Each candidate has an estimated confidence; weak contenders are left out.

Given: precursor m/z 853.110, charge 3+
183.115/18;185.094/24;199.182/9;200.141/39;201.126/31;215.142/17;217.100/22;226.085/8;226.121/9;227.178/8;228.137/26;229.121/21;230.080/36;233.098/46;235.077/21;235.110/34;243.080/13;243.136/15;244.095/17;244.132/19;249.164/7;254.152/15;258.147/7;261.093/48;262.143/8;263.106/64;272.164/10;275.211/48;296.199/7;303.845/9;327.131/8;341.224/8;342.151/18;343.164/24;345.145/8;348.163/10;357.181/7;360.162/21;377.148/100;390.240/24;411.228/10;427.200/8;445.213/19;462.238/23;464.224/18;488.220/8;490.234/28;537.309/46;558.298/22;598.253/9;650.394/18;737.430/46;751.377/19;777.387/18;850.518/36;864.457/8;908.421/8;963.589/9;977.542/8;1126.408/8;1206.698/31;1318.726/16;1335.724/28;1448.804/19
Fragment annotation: -
Rank 1: no reliable match
Measured neutral mass: 2556.308 Da

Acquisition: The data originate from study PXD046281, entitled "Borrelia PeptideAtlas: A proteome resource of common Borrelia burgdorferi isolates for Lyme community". The sample was sourced from Borreliella burgdorferi. Conditions of this sample: strain: B31; time: stationary phase; method: Q Exactive.